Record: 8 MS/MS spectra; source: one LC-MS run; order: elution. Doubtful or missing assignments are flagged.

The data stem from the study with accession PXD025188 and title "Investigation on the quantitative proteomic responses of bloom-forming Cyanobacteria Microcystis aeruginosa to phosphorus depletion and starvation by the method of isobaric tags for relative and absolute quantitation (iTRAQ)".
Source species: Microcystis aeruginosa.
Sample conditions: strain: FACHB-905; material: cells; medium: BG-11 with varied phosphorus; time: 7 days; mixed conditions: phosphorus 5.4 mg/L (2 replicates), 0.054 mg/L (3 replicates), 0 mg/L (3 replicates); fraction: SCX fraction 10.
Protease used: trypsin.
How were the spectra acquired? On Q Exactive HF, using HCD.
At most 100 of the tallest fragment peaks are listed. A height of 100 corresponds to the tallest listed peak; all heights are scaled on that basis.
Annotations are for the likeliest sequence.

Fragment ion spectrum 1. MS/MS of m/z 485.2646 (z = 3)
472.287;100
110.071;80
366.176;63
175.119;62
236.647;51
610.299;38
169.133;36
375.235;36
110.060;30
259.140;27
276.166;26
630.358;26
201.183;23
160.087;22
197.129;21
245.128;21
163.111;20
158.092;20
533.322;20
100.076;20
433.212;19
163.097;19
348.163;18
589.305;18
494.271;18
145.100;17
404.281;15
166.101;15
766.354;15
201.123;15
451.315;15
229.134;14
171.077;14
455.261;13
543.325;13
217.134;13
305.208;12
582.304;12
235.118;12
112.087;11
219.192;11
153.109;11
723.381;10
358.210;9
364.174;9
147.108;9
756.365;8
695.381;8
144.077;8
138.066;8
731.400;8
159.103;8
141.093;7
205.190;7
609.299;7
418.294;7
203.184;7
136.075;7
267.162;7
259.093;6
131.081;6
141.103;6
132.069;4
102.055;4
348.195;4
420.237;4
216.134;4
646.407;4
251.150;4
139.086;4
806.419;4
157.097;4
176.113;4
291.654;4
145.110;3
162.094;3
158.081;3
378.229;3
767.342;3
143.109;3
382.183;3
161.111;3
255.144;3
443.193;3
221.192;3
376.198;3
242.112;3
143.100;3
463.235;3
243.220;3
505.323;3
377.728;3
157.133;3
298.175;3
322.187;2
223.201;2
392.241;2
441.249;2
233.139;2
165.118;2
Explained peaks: 472.287 [y(4)], 110.071 [imm H], 366.176 [b(3)], 175.119 [y(1)], 236.647 [y(4)^2], 610.299 [b(5)], 169.133 [int. PV-CO], 375.235 [y(3)], 259.140 [y(2)-NH3], 276.166 [y(2)], 630.358 [y(6)], 197.129 [int. PV], 245.128 [int. PF], 158.092 [y(1)-NH3], 348.163 [b(3)-H2O], 201.123 [a(2)], 455.261 [y(4)-NH3], 543.325 [y(5)], 217.134 [int. PF-CO], 582.304 [a(5)], 235.118 [int. HP], 112.087 [imm R-NH3], 723.381 [b(6)], 358.210 [y(3)-NH3], 731.400 [y(7)], 251.150 [int. LH], 806.419 [b(7)-H2O], 298.175 [int. PVT]
Peptide: DLHPFITSAPVTR
Chance of being right: 99%
Alternative assignments: none found
Monoisotopic mass: 1452.7725 Da; Error: -0.4 ppm; Explained intensity: 56%; Bonds covered: 9 of 12; From protein: Uncharacterized AAA domain-containing protein ycf46 (MAE_26800, B0JIK4); Measured neutral mass: 1452.772 Da

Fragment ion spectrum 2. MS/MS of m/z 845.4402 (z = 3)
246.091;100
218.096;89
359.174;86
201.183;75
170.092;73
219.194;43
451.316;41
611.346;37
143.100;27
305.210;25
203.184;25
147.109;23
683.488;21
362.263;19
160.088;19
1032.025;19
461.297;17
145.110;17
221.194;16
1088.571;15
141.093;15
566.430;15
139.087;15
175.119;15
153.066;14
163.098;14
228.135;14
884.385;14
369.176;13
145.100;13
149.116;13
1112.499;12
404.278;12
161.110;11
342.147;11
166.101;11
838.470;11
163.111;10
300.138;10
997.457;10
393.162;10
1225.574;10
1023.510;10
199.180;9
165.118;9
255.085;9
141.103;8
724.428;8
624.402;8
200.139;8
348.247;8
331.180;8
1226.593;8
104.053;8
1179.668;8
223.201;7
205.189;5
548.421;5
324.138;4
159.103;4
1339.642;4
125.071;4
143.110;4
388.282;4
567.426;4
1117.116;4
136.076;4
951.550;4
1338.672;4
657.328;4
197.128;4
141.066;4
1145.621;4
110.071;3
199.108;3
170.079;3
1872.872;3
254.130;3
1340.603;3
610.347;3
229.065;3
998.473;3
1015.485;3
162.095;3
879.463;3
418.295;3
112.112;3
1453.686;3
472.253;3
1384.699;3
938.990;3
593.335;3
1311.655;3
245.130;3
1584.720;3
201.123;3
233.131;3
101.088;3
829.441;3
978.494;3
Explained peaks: 246.091 [b(2)], 218.096 [a(2)], 359.174 [b(3)], 451.316 [y(1)], 611.346 [y(2)], 305.210 [whole tag], 1032.025 [y(15)^2], 1088.571 [y(16)^2], 342.147 [b(3)-NH3], 838.470 [y(4)], 1023.510 [y(15)-NH3^2], 724.428 [y(3)], 331.180 [a(3)], 104.053 [imm M], 1179.668 [y(7)], 951.550 [y(5)], 229.065 [b(2)-NH3], 998.473 [b(9)-NH3], 1015.485 [b(9)], 472.253 [b(4)], 938.990 [y(13)^2], 593.335 [y(2)-H2O], 829.441 [y(11)-H2O^2]
Peptide: NMIIGESNRPQDVEINIC(cam)K(itraq8)
Chance of being right: 99%
Alternative assignments: none found
Monoisotopic mass: 2533.2935 Da; Error: +2.1 ppm; Explained intensity: 38%; Bonds covered: 11 of 18; From protein: Large ribosomal subunit assembly factor BipA (bipA, B0JH29); Measured neutral mass: 2533.299 Da

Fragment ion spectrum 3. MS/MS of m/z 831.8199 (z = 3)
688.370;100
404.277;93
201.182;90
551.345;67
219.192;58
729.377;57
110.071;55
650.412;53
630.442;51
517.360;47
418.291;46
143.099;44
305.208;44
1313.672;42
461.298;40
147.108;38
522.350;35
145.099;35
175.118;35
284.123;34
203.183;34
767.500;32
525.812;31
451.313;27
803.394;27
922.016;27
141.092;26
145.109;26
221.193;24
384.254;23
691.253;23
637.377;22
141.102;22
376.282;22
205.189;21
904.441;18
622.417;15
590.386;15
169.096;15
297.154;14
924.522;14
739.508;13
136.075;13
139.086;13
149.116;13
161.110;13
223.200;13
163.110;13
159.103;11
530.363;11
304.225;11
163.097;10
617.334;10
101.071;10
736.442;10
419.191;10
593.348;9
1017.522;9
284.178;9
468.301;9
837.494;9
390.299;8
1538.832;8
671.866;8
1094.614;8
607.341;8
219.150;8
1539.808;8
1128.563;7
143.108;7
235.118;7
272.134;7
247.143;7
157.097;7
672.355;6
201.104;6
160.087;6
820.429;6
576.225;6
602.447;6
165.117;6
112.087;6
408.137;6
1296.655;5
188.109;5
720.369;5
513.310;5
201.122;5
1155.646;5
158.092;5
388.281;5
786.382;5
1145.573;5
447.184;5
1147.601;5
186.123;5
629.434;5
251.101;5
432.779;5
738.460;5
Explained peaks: 688.370 [y(6)], 404.277 [b(1)], 551.345 [b(2)], 650.412 [b(3)], 305.208 [whole tag], 1313.672 [y(12)], 175.118 [y(1)], 803.394 [y(7)], 922.016 [y(14)^2], 376.282 [a(1)], 904.441 [y(8)], 622.417 [a(3)], 590.386 [b(5)^2], 297.154 [int. PAQ], 617.334 [y(5)], 101.071 [imm Q], 1017.522 [y(9)], 1128.563 [y(10)-NH3], 272.134 [y(2)-NH3], 112.087 [imm R-NH3], 1296.655 [y(12)-NH3], 158.092 [y(1)-NH3], 1145.573 [y(10)], 738.460 [b(8)^2]
Peptide: (itraq8)-VFVPK(itraq8)PAQLTN(deam)ASQLNR via the M+1 peak
Chance of being right: 90%
Alternative assignments: none found
Monoisotopic mass: 2491.4372 Da; Explained intensity: 32%; Bonds covered: 11 of 16; From protein: Fe-S cluster assembly protein (sufD, B0JGC4); Measured neutral mass: 2492.438 Da (M+1 peak)

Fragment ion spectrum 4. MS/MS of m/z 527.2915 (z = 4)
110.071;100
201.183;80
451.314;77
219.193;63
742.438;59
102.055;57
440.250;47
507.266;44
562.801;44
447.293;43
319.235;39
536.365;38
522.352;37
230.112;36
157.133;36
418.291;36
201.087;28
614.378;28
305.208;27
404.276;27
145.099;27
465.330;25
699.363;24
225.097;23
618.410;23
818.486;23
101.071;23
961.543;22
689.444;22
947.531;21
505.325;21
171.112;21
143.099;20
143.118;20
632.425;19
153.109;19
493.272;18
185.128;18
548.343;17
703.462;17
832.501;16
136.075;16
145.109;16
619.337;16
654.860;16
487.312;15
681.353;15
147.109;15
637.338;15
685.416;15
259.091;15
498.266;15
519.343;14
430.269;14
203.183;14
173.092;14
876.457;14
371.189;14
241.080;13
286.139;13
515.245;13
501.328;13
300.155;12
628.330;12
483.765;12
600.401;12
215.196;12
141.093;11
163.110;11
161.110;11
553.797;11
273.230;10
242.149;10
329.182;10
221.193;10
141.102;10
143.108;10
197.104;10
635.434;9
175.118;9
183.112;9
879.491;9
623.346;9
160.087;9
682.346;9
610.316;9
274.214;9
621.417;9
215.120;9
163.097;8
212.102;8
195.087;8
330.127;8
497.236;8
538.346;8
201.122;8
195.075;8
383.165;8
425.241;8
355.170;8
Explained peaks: 110.071 [imm H], 451.314 [y(1)], 742.438 [y(4)], 440.250 [y(5)^2], 562.801 [y(8)^2], 230.112 [b(2)], 614.378 [y(2)], 305.208 [whole tag], 699.363 [b(7)], 101.071 [imm Q], 136.075 [imm Y], 619.337 [y(9)^2], 654.860 [y(10)^2], 681.353 [b(7)-H2O], 685.416 [y(3)], 371.189 [int. DALA], 286.139 [int. VDA], 515.245 [b(5)], 300.155 [int. DAL], 628.330 [b(6)], 483.765 [y(6)^2], 553.797 [y(8)-H2O^2], 242.149 [int. AVA], 329.182 [b(3)], 879.491 [y(5)], 682.346 [b(7)-NH3], 610.316 [b(6)-H2O], 212.102 [b(2)-H2O], 497.236 [b(5)-H2O], 383.165 [int. GTSH]
Peptide: TQVDALAVAIGTSHGAYK(itraq8)
Chance of being right: 99%
Alternative assignments: none found
Monoisotopic mass: 2105.1424 Da; Error: -2.6 ppm; Explained intensity: 34%; Bonds covered: 14 of 17; From protein: Fructose-1,6-bisphosphate aldolase (fbaA, B0JLP5); Measured neutral mass: 2105.137 Da

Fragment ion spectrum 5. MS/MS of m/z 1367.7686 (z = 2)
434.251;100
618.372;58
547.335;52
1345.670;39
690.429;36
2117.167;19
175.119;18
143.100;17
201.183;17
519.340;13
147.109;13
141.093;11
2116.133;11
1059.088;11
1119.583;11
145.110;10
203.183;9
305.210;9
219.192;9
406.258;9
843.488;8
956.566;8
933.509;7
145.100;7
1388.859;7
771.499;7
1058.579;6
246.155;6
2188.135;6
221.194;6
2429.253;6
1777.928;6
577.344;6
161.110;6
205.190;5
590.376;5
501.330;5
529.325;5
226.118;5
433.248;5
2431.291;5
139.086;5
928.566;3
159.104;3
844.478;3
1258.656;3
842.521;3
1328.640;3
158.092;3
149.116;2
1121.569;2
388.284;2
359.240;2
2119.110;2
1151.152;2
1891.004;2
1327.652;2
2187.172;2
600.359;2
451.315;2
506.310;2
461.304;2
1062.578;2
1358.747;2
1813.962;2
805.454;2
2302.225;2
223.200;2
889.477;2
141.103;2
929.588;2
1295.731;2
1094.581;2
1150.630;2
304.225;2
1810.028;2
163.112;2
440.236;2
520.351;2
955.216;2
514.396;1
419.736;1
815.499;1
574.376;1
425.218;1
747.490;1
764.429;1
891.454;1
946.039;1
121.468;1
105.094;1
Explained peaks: 434.251 [b(1)], 618.372 [b(3)], 547.335 [b(2)], 1345.670 [y(12)], 690.429 [y(6)], 175.119 [y(1)], 519.340 [a(2)], 2116.133 [y(16)], 1059.088 [y(16)^2 13C], 1119.583 [y(10)], 305.210 [whole tag], 406.258 [a(1)], 843.488 [b(5)], 956.566 [b(6)], 933.509 [y(8)], 1388.859 [b(7)], 771.499 [int. PQIK(itraq8)], 1058.579 [y(16)^2], 246.155 [y(2)], 577.344 [y(5)], 590.376 [a(3)], 529.325 [b(2)-H2O], 226.118 [int. PQ], 1328.640 [y(12)-NH3], 158.092 [y(1)-NH3], 359.240 [y(3)], 1327.652 [y(12)-H2O], 2187.172 [y(17)], 600.359 [b(3)-H2O], 506.310 [y(4)], 1062.578 [y(9)], 1358.747 [p-NH3^2], 805.454 [y(7)], 889.477 [y(13)^2], 1150.630 [y(18)^2], 946.039 [y(14)^2]
Peptide: (itraq8)-EIAPQIK(itraq8)PEGEQDIAFLAR via the M+1 peak
Chance of being right: 90%
Alternative assignments: none found
Monoisotopic mass: 2732.5322 Da; Explained intensity: 67%; Bonds covered: 16 of 18; From protein: TPR repeat protein (MAE_61180, B0JK86); Measured neutral mass: 2733.523 Da (M+1 peak)

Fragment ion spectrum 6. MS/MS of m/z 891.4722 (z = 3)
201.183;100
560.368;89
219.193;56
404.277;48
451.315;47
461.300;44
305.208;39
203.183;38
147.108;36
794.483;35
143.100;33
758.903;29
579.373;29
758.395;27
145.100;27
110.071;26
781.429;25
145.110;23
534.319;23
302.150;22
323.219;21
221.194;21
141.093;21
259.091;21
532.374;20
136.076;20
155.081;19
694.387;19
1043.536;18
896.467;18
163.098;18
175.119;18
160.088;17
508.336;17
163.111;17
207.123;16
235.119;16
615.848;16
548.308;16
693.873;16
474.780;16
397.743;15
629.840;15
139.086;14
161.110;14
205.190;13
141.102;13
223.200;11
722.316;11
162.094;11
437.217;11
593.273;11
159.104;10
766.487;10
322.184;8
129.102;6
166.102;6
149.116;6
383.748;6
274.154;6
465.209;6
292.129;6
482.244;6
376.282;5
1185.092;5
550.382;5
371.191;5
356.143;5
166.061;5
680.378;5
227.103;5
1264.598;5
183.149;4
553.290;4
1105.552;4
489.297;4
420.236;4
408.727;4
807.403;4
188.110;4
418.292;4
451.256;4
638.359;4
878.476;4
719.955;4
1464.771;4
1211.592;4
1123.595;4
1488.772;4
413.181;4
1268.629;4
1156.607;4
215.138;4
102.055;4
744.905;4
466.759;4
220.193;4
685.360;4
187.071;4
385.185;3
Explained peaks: 560.368 [b(3)], 404.277 [b(1)], 451.315 [y(1)], 461.300 [b(2)], 305.208 [whole tag], 794.483 [b(5)], 758.903 [b(11)^2 13C], 579.373 [y(3)], 758.395 [b(11)^2], 110.071 [imm H], 781.429 [y(5)], 302.150 [int. PGF], 532.374 [a(3)], 136.076 [imm Y], 1043.536 [y(7)], 896.467 [y(6)], 508.336 [y(2)], 548.308 [b(8)^2], 693.873 [b(10)^2], 474.780 [b(7)^2], 397.743 [b(5)^2], 629.840 [b(9)^2], 593.273 [int. PGFYQ], 766.487 [a(5)], 465.209 [int. PGFY], 376.282 [a(1)], 371.191 [int. QEI], 1268.629 [y(9)-NH3], 1156.607 [y(8)], 102.055 [imm E], 685.360 [b(10)-NH3^2]
Peptide: (itraq8)-VGVPHPGFYQEIFN(deam)SDAGK(itraq8) via the M+1 peak
Chance of being right: 90%
Alternative assignments: none found
Monoisotopic mass: 2670.3903 Da; Explained intensity: 44%; Bonds covered: 15 of 18; From protein: 1,4-alpha-glucan branching enzyme GlgB (glgB, B0JGF9); Measured neutral mass: 2671.395 Da (M+1 peak)

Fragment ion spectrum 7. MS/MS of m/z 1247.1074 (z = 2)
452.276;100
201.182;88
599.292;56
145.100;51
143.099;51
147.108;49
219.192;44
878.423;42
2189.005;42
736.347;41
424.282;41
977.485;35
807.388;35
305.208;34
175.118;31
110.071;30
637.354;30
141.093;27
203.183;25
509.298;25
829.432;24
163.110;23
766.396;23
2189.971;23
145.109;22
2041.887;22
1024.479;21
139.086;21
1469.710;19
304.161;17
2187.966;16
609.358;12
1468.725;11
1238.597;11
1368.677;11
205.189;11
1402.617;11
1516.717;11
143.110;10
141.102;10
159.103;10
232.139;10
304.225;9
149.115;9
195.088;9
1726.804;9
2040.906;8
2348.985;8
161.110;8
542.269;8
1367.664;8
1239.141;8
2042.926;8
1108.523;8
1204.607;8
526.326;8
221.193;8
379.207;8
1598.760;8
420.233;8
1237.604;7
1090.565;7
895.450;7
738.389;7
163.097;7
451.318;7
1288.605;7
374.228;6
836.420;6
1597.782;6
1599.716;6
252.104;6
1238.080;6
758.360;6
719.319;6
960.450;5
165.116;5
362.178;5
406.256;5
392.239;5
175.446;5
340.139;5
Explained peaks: 452.276 [b(1)], 599.292 [y(5)], 878.423 [y(8)], 736.347 [y(6)], 424.282 [a(1)], 977.485 [y(9)], 807.388 [y(7)], 305.208 [whole tag], 175.118 [y(1)], 110.071 [imm H], 637.354 [b(3)], 509.298 [b(2)], 766.396 [b(4)], 1024.479 [b(6)], 609.358 [a(3)], 1468.725 [y(13)], 1368.677 [y(12) 13C], 1402.617 [b(9)], 232.139 [y(2)], 195.088 [int. HG], 1726.804 [y(15)], 2040.906 [y(18)], 542.269 [y(4)], 1367.664 [y(12)], 1108.523 [b(7)-NH3], 1204.607 [y(11)], 379.207 [y(3)], 1237.604 [p-H2O^2], 1090.565 [y(10)], 895.450 [b(5)], 1288.605 [b(8)], 1597.782 [y(14)], 1238.080 [p-NH3^2], 719.319 [y(6)-NH3], 960.450 [y(9)-NH3], 362.178 [y(3)-NH3]
Peptide: (itraq8)-FGQEEETYNIVAAHGYFGR via the M+1 peak
Chance of being right: 99%
Alternative assignments: none found
Monoisotopic mass: 2491.2075 Da; Explained intensity: 48%; Bonds covered: 18 of 18; From protein: Photosystem II protein D1 (psbA1, B0JIS8); Measured neutral mass: 2492.200 Da (M+1 peak)

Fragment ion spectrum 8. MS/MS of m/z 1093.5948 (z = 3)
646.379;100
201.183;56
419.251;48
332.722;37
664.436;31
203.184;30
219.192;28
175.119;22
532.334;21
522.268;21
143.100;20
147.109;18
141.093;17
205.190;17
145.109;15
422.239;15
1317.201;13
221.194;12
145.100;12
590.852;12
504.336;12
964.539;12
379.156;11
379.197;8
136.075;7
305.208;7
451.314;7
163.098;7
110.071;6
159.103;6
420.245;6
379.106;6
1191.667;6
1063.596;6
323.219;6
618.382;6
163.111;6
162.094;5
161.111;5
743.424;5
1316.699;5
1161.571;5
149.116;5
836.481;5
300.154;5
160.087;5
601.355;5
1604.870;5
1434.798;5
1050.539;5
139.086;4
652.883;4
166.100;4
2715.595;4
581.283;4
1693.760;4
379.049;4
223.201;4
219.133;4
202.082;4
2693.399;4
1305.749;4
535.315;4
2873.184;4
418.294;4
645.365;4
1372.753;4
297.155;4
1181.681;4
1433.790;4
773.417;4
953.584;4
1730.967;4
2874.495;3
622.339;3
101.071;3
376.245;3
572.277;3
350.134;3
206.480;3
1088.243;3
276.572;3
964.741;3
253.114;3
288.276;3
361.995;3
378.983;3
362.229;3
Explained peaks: 646.379 [b(3)], 419.251 [b(1)], 332.722 [y(3)^2], 664.436 [y(3)], 175.119 [y(1)], 532.334 [b(2)], 422.239 [int. LNPP], 1317.201 [y(21)^2 13C], 504.336 [a(2)], 964.539 [y(6)], 136.075 [imm Y], 305.208 [whole tag], 1191.667 [y(8)], 1063.596 [y(7)], 618.382 [a(3)], 743.424 [b(4)], 1316.699 [y(21)^2], 836.481 [y(5)], 300.154 [int. EGI], 1434.798 [y(10) 13C], 652.883 [y(9)^2], 1181.681 [b(8)], 1433.790 [y(10)], 101.071 [imm Q], 350.134 [int. YEG]
Peptide: (itraq8)-NLNPPLN(deam)LSNYEGIELQVQGDGK(itraq8)R via the M+1 peak
Chance of being right: 45%
Alternative assignments: (itraq8)-NLNPPLNLSN(deam)YEGIELQVQGDGK(itraq8)R via the M+1 peak - 25%; (itraq8)-NLNPPLNLSNYEGIELQVQGDGK(itraq8)R via the M+2 peak - 15%
From protein: NADH:ubiquinone oxidoreductase intermediate-associated protein 30 domain-containing protein (MAE_63100, B0JLD3); Measured neutral mass: 3277.763 Da (M+1 peak)